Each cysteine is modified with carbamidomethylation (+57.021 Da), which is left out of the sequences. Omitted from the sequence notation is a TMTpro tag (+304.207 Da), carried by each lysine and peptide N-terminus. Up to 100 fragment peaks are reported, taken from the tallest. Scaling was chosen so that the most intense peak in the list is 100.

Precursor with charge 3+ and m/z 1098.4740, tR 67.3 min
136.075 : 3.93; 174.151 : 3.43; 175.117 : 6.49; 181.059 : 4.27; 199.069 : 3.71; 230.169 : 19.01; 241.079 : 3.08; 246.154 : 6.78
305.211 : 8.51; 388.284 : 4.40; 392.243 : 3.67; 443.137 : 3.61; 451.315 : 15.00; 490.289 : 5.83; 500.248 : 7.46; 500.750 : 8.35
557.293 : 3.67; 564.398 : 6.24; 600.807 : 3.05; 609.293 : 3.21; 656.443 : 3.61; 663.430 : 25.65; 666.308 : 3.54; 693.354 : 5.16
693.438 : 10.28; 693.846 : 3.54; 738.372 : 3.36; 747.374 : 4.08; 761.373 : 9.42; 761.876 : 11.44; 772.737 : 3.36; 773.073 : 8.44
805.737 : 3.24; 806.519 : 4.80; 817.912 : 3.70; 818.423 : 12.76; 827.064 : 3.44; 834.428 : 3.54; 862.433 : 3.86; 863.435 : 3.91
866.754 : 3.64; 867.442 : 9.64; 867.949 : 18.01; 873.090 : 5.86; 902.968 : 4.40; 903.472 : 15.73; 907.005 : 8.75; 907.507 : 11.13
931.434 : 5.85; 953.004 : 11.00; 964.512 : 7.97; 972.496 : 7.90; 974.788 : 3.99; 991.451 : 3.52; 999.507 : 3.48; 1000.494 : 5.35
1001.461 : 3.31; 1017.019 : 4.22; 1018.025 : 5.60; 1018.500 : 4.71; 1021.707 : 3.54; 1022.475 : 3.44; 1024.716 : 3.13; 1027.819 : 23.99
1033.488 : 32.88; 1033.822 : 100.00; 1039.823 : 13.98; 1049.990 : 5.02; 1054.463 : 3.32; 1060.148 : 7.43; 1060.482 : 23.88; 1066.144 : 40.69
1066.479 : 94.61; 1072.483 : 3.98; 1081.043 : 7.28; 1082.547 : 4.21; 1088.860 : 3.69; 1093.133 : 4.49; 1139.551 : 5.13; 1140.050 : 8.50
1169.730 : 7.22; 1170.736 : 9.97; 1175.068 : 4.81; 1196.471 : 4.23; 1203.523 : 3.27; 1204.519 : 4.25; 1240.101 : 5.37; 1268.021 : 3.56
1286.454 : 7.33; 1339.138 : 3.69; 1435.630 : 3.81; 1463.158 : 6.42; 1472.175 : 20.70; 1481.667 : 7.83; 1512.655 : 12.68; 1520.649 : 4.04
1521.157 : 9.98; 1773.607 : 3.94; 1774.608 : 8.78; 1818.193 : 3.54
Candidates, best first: {"CGSGPVHISGQHLVAVEEDAES[Phospho]EDEEE": "50%"}
Explained peaks: tag ion 305.21; b7++ 500.25; b7++ 13C 500.75; b3 609.29; b4 666.31; b12++ 761.37; b12++ 13C 761.88; b13++ 817.91; b6 862.43; b6 13C 863.44; b14++ 867.44; b14++ 13C 867.95; b15++ 902.97; b17++ 1017.02; b24-H2O++ 1435.63

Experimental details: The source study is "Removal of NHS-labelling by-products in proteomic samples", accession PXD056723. Species listed for the study: Homo sapiens and Bos taurus. The sample: strain: Expi293; material: cell line tryptic peptides; treatment: pooled quench conditions; extract: phosphopeptide enriched (Zr IMAC); pooled channels: Tris, hydroxylamine, methylamine quench. The peptides come from proteins digested with trypsin. Instrument: Orbitrap Ascend, HCD.